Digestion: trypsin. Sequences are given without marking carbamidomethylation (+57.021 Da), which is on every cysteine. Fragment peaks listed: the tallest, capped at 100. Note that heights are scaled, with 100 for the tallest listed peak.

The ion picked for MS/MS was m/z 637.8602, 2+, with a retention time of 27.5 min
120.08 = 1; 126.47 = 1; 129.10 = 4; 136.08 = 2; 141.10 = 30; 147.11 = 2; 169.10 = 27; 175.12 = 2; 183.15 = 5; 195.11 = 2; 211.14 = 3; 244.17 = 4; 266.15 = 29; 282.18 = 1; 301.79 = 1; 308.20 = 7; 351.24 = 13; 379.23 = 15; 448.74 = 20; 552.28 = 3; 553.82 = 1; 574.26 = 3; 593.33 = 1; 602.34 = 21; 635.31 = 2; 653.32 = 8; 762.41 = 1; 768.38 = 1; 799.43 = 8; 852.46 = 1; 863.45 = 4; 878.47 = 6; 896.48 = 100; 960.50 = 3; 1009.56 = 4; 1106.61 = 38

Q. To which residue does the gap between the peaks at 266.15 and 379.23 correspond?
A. Delta = 113.08; match: leucine or isoleucine (L/I) (residue mass 113.08).

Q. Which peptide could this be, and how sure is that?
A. APPLPPTQQTPK
P(correct): 99%
Other candidates: none close

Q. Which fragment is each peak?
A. 147.11 y_1; 244.17 y_2; 799.43 y_7; 896.48 y_8; 448.74 y_8(2+); 1009.56 y_9; 1106.61 y_10; 602.34 y_11(2+); 169.10 b_2; 266.15 b_3; 379.23 b_4; 129.10 y_1-H2O; 878.47 y_8-H2O; 593.33 y_11-H2O(2+); 141.10 a_2; 351.24 a_4; 183.15 int PL-CO; 195.11 int PP; 211.14 int PL; 308.20 int PPL; 552.28 int PPTQQ; 653.32 int PPTQQT

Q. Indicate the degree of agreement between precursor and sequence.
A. A theoretical m/z of 637.8588 puts the error at +2.2 ppm.

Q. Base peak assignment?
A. You are looking at y_8 at m/z 896.48, which corresponds to the last 8 residues (PPTQQTPK), charge 1+.